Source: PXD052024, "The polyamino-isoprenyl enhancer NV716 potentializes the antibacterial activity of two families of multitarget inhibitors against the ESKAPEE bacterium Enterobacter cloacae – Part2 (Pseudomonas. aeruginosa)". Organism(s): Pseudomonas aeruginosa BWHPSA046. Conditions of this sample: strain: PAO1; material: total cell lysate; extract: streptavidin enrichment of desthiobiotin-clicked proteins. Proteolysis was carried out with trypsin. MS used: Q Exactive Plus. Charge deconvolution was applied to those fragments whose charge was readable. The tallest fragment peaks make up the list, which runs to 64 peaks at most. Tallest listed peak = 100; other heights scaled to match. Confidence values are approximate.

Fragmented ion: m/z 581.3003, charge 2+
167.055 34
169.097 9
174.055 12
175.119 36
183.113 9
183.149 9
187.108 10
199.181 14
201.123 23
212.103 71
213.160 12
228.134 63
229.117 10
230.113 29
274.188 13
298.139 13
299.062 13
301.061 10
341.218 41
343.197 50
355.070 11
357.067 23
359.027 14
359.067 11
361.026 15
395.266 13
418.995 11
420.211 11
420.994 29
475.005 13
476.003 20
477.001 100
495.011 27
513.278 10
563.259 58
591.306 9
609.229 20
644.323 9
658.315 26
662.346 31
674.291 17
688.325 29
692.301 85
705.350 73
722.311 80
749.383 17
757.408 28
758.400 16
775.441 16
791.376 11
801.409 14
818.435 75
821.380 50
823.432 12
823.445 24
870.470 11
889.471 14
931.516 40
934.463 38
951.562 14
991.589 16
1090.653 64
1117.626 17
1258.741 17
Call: LNLVIDDGM(+15.99)R
Probability: 0.99
Formula: C48H84N14O17S
Error: +0.1 ppm
Explained intensity: 21%
Bonds covered: 5 of 9
From protein: Polyamine aminopropyltransferase 1 (speE1, Q9X6R0)
Taxon: Pseudomonas aeruginosa
Stretches of unproven order: L1-N2, D6-M9
Matched peaks:
175.119: y1
609.229: y5
722.311: y6
821.380: y7
934.463: y8
228.134: b2
341.218: b3
658.315: y6-64
870.470: y8-64